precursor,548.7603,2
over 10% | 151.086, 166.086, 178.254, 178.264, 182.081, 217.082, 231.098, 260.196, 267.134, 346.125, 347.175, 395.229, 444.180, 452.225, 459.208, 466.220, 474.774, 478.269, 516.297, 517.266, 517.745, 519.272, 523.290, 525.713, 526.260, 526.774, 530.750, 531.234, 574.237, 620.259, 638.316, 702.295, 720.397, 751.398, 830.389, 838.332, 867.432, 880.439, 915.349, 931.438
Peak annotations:
166.086,y1 +F
267.134,y2 +T
395.229,y3 +K
523.290,y4 +Q
638.316,y5 +D
751.398,y6 +L
880.439,y7 +E
217.082,b2 +SE
346.125,b3 +E
459.208,b4 +L
574.237,b5 +D
702.295,b6 +Q
830.389,b7 +K
931.438,b8 +T
466.220,b8++
Proposed peptides:
1. SEELDQKTF, 0.99
Modified residues: none; Formula: C47H73N11O19; Calculated mass: 1095.5084 Da; Precursor error: -2.2 ppm; Intensity explained: 37%; Bond coverage: 7 of 8; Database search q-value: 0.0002; Protein match: Chromodomain-helicase-DNA-binding protein 1 (CHD1, O14646); Precursor neutral mass: 1095.506 Da; Order not fixed by the main ion series: S1-E2

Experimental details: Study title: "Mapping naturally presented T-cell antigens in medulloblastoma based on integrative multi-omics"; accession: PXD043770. Sampled organism(s): Homo sapiens. Enzyme: none (no digestion step). Setup: Orbitrap Fusion Lumos, CID.